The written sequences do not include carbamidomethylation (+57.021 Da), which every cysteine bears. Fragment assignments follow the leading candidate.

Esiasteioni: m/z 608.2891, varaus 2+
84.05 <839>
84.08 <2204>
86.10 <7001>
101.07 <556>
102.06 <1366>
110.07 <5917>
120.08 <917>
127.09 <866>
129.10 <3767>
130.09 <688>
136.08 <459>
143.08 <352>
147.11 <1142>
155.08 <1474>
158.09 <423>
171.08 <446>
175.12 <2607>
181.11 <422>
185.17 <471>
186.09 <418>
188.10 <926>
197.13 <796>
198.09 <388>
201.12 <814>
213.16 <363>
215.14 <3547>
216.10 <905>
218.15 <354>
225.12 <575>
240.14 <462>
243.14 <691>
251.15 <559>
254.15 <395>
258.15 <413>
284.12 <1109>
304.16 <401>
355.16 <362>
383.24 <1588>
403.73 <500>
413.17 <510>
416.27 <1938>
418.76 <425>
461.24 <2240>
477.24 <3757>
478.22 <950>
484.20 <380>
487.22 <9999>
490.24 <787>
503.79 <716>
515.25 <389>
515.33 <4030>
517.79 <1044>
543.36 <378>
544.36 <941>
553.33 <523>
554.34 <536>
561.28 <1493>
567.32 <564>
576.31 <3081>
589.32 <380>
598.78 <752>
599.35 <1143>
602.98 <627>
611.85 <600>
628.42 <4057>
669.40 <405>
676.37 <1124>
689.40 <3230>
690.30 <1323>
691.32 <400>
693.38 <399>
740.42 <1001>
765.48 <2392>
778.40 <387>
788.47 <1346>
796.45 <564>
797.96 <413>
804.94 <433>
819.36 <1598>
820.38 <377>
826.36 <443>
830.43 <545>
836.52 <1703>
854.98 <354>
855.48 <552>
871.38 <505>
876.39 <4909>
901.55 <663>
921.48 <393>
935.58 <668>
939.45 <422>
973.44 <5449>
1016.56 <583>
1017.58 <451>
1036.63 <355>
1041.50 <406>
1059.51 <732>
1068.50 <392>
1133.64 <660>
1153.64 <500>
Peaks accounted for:
m/z 487.22: y8^2
m/z 86.10: immonium L/I
m/z 973.44: y8
m/z 876.39: y7
m/z 215.14: a2
m/z 175.12: y1
m/z 819.36: y6
m/z 561.28: y4
m/z 102.06: a1
m/z 284.12: PGE internal
m/z 478.22: y8-H2O^2
m/z 84.05: immonium E-H2O
m/z 490.24: y3
m/z 243.14: b2
m/z 225.12: b2-H2O
m/z 413.17: PGEE internal
m/z 158.09: y1-NH3
m/z 304.16: y2
m/z 484.20: PGEEA internal
Matches:
* ELPGEEAWER (confidence 0.99)
Mods: none | Calculated monoisotopic mass: 1214.5568 Da | Mass error: +5.7 ppm | Explained intensity: 35% | Backbone bonds with an ion: 7 of 9 | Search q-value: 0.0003

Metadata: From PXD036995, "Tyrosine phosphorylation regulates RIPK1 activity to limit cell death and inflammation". Material from Homo sapiens was analysed. The study asks how tyrosine phosphorylation of RIPK1 regulates TNF-induced cell death and inflammation. For the proteomics part, Flag-tagged human RIPK1 was overexpressed in HEK293T cells and immunoprecipitated to identify associated proteins, including candidate kinases, by LC-MS/MS of excised gel bands. Experimental condition: strain: HEK293T; material: cells; genotype: overexpression of Flag-tagged human RIPK1; treatment: anti-Flag pull-down of Flag-RIPK1; extract: anti-Flag immunoprecipitate, in-gel tryptic digest. The protease used was trypsin. Peptides were fragmented with HCD and the spectra were recorded on Orbitrap Fusion.